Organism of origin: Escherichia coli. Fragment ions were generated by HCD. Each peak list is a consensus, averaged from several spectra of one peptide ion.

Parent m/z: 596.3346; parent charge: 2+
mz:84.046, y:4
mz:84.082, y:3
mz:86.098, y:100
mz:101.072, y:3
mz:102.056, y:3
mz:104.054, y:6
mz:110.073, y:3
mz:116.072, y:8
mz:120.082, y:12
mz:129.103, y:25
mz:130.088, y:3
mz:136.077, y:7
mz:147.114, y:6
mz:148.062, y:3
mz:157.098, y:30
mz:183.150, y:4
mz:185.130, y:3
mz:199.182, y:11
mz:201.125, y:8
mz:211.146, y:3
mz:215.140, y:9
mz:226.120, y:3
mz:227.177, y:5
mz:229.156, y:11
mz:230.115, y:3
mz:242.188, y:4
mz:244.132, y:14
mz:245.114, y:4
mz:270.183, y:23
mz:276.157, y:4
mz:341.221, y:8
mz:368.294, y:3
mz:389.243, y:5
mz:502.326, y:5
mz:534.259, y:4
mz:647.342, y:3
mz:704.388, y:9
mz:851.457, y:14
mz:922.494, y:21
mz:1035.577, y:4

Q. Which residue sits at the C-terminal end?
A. Lysine, symbol K.

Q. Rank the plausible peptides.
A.
- (carb)-LIAFSDLLEK [99%]

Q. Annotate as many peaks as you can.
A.
- E-18 immonium, 84.046
- K-17 immonium, 84.082
- L/I immonium, 86.098
- E immonium, 102.056
- F immonium, 120.082
- a1, 129.103
- y1-17, 130.088
- y1, 147.114
- b1, 157.098
- internal-IA, 185.130
- internal-LL-28, 199.182
- internal-LL, 227.177
- a2, 242.188
- b2, 270.183
- y2, 276.157
- b3, 341.221
- y3, 389.243
- y4, 502.326
- y6, 704.388
- y7, 851.457
- y8, 922.494
- y9, 1035.577